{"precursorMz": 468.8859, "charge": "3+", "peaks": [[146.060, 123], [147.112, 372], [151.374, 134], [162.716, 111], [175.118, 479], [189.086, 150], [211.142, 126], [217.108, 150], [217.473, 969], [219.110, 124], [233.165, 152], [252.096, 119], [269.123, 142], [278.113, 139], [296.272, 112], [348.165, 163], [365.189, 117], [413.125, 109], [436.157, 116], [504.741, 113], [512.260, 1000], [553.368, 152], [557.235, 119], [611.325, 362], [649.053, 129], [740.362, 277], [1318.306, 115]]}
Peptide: STEEAFEVFW(kyn)R
Posterior probability: 90%
Calculated monoisotopic mass: 1403.6357 Da
Error: +0.1 ppm
Matched intensity: 43%
Cleavages seen: 6 of 10
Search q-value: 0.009
Measured neutral mass: 1403.636 Da
Ion assignments:
y1	175.118
b2	189.086
int(AF)	219.110
y2-NH3	348.165
y2	365.189
y3	512.260
y4	611.325
y5	740.362

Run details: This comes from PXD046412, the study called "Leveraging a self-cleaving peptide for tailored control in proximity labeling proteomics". This sample is of Homo sapiens origin. The study tests a T2A self-cleaving peptide and a non-cleavable mutant as matched controls for TurboID proximity labeling, so that the protein of interest is present in both experimental and control setups. It is applied to find interactors of the glucocorticoid receptor and the SARS-CoV-2 nucleocapsid and NSP7 proteins in doxycycline-inducible human cells. Conditions of this sample: material: cells; extract: streptavidin pull-down of biotinylated proteins. The protease here was trypsin. Instrument: Q Exactive HF. Note that fragments of known charge are reported as if singly charged.